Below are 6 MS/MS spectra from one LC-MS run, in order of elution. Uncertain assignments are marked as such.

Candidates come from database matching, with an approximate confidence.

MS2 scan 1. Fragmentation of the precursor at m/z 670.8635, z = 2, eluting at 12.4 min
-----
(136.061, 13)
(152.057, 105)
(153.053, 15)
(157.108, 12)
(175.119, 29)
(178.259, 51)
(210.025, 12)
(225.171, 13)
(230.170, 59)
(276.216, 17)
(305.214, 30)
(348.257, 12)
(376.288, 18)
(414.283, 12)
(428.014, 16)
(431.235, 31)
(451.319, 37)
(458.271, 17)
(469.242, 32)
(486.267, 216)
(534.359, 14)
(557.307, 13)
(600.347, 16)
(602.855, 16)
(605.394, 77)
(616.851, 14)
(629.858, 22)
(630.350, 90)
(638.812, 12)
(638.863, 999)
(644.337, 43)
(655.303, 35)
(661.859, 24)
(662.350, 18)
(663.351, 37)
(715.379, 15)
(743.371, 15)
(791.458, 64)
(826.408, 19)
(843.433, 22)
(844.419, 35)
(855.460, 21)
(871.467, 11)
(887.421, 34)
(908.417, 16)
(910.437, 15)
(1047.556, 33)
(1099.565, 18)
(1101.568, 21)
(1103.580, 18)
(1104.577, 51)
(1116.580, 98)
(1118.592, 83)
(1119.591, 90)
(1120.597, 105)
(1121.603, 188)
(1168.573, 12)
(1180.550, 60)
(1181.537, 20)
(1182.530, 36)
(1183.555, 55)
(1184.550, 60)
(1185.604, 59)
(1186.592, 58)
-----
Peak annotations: y(1) +K(tmtpro) = 451.319, y(5) = 855.460, b(4) = 486.267, b(5) +A = 557.307, b(7) +DA = 743.371, y(2)-64 = 534.359, y(3)-64 = 605.394, y(5)-64 = 791.458, b(4)-17 = 469.242, b(6)-17 = 655.303, b(8)-64 = 826.408, a(4) = 458.271, a(7) = 715.379, precursor-64^2 = 638.863, precursor-18^2 = 661.859, precursor-17^2 = 662.350, intact tag = 305.214
Suggested sequence: RLTDADAM(ox)K(tmtpro), 0.55

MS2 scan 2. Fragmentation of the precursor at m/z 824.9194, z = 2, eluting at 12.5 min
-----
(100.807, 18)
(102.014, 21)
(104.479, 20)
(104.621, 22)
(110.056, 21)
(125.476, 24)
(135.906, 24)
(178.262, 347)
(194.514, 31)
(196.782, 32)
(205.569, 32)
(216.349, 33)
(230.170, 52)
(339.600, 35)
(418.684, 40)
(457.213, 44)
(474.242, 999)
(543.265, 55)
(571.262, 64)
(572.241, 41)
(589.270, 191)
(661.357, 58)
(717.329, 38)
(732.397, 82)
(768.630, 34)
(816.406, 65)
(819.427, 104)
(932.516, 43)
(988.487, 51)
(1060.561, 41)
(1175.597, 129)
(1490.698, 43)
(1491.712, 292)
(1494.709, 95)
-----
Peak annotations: y(5) = 474.242, y(6) +N(deam) = 589.270, y(7) +Q = 717.329, y(10) +ASL = 988.487, b(4) = 661.357, b(5) +A = 732.397, b(6) +S = 819.427, b(7) +L = 932.516, b(8) +Q = 1060.561, b(9) +N(deam) = 1175.597, y(5)-17 = 457.213, y(6)-17 = 572.241, precursor-17^2 = 816.406
Suggested sequence: (tmtpro)-GGNQASLQN(deam)GNAGR, 0.90
Species: Mus musculus; Residues the ladder does not order: G1-Q4, G10-R14

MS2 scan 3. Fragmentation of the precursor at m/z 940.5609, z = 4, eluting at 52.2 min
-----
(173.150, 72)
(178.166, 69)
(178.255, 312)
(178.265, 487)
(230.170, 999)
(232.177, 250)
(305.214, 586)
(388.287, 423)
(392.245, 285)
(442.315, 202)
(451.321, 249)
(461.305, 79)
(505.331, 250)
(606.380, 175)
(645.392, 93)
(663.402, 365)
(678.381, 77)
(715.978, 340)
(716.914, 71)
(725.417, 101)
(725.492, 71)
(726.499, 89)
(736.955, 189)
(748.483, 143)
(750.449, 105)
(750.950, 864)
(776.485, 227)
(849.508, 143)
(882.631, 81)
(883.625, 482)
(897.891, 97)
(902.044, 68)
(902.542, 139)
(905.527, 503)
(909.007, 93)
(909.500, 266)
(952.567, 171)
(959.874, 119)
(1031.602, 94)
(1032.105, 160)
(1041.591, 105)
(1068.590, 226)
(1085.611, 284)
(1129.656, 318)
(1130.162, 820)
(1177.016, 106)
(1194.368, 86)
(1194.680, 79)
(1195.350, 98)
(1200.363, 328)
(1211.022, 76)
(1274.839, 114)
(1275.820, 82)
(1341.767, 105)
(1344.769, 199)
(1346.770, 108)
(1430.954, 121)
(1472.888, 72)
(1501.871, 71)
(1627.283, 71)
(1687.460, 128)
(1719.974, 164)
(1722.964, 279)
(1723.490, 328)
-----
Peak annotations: y(1) +K(tmtpro) = 451.321, y(2) +K(tmtpro) = 883.625, y(2)^2 = 442.315, y(4) +K(tmtpro)D = 1430.954, y(4)^2 = 715.978, y(8)^2 = 902.044, y(9)^2 +T = 952.567, y(11)^2 +SA = 1031.602, y(13)^2 +PV = 1129.656, b(1) +(tmtpro)-S = 392.245, b(2) +L = 505.331, b(3) +T = 606.380, b(4) +G = 663.402, b(5) +I = 776.485, b(6) +E = 905.527, b(7) +Y = 1068.590, b(8)^2 +K(tmtpro) = 750.950, b(4)-18 = 645.392, internal EYK(tmtpro) = 725.417, intact tag = 305.214, y(8)^2+i = 902.542, y(11)^2+i = 1032.105, y(13)^2+i = 1130.162
Suggested sequence: (tmtpro)-SLTGIEYK(tmtpro)PVSATGAEDK(tmtpro)DK(tmtpro)K(tmtpro) isolated at M+1, 0.99
Species: Mus musculus; Residues the ladder does not order: P9-V10, S11-A12, G14-D17, K18-D19

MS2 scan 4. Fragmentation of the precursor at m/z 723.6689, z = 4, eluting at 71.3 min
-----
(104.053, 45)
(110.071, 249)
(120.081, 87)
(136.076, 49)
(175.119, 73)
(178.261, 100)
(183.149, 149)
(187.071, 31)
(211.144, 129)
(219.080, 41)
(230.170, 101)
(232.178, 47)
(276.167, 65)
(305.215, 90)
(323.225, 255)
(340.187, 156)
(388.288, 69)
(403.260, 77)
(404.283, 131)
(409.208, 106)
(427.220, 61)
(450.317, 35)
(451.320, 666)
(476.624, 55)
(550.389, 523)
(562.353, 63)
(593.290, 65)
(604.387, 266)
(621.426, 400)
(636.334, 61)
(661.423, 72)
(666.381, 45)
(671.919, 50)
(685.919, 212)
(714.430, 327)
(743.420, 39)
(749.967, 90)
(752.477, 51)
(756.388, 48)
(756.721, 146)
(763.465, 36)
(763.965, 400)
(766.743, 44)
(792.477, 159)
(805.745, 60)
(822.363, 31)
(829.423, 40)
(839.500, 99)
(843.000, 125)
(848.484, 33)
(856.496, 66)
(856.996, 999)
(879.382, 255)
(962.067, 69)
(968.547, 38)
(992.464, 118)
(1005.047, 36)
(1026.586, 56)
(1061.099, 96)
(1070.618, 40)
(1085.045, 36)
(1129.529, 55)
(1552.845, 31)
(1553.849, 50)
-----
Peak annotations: y(1) +K(tmtpro) = 451.320, y(2) +V = 550.389, y(3) +A = 621.426, y(5) +SM = 839.500, y(6) +E = 968.547, b(1) +(tmtpro)-V = 404.283, b(3) +TG = 562.353, b(4) +V = 661.423, b(6)^2 +NK(tmtpro) = 604.387, b(7)^2 +Y = 685.919, b(8)^2 +G = 714.430, b(9)^2 +V = 763.965, b(10)^2 +G = 792.477, b(11)^2 +E = 856.996, b(13)^2 +PL = 962.067, b(14)^2 +E = 1026.586, b(11)-17^2 = 848.484, b(15)-18^2 = 1061.099, internal PL-28 = 183.149, internal GE = 187.071, internal PL = 211.144, internal SM = 219.080, internal EPL = 340.187, internal PLES = 427.220, M immonium = 104.053, Y immonium = 136.076, intact tag = 305.215
Suggested sequence: (tmtpro)-VTGVNK(tmtpro)YGVGEPLESMAVK(tmtpro) isolated at M+1, 0.99
Species: Mus musculus; Residues the ladder does not order: T2-G3, N5-K6, P12-L13, S15-M16

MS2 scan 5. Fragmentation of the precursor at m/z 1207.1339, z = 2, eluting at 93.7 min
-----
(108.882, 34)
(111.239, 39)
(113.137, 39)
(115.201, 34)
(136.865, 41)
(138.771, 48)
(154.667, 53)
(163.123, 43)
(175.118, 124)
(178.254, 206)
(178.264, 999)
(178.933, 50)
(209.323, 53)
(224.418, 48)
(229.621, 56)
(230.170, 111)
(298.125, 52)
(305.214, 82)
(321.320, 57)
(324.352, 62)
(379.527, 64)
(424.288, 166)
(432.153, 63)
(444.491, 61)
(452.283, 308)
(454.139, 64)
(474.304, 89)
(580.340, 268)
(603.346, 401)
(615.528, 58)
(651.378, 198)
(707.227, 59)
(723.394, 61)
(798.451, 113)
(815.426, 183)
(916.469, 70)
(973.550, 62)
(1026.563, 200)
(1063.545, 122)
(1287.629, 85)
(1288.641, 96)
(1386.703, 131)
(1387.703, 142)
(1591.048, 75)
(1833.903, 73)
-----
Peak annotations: y(1) +R = 175.118, y(4) +VTV = 474.304, y(5) +E = 603.346, y(7) +PD = 815.426, y(8) +T = 916.469, y(9) +F = 1063.545, y(11) +SH = 1287.629, y(12) +V = 1386.703, b(1) +(tmtpro)-F = 452.283, b(2) +Q = 580.340, b(3) +A = 651.378, b(4) +F = 798.451, b(6) +LD = 1026.563, a(1) = 424.288, intact tag = 305.214, y(11)+i = 1288.641, y(12)+i = 1387.703
Suggested sequence: (tmtpro)-FQAFLDVSHFTPDEVTVR isolated at M+1, 0.99
Species: Mus musculus; Residues the ladder does not order: L5-D6, S8-H9, P12-D13, V15-V17

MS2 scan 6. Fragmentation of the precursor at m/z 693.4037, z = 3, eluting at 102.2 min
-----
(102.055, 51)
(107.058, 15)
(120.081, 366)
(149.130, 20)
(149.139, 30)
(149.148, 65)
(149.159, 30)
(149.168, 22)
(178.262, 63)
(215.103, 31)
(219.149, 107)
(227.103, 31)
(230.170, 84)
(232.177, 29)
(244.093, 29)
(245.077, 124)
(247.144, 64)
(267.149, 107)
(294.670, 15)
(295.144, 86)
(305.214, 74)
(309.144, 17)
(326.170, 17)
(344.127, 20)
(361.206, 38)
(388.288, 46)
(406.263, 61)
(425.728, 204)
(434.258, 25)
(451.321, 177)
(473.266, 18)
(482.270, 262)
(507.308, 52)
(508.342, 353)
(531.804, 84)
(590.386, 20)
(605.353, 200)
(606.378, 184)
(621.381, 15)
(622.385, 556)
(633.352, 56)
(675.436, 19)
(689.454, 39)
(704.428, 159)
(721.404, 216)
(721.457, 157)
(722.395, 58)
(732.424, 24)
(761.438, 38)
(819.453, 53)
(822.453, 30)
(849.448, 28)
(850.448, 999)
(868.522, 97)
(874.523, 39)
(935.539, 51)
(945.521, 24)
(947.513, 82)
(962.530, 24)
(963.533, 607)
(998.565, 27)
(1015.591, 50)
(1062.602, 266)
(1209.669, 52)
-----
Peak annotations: y(1) +K(tmtpro) = 451.321, y(2) +G = 508.342, y(3) +N = 622.385, y(4) +V = 721.457, y(5) +F = 868.522, y(6) +F = 1015.591, b(1) +(tmtpro)-T = 406.263, b(2) +T = 507.308, b(3) +V = 606.378, b(4) +D = 721.404, b(5) +E = 850.448, b(6) +L = 963.533, b(7) +V = 1062.602, b(8) +F = 1209.669, y(3)-17 = 605.353, y(4)-17 = 704.428, y(6)-17 = 998.565, b(6)-18 = 945.521, a(5) = 822.453, a(6) = 935.539, internal VD = 215.103, internal VF-28 = 219.149, internal DE = 245.077, internal VF = 247.144, internal FF-28 = 267.149, internal FF = 295.144, E immonium = 102.055, F immonium = 120.081, intact tag = 305.214
Suggested sequence: (tmtpro)-TTVDELVFFVNGK(tmtpro) isolated at M+1, 0.99
Species: Mus musculus; Residues the ladder does not order: none

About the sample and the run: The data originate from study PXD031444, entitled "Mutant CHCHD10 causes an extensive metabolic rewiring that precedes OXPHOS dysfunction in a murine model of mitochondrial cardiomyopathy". The sample was prepared from Mus musculus. Conditions of this sample: material: heart. Digested with trypsin. Peptides were fragmented with HCD and the spectra were recorded on Orbitrap Fusion Lumos.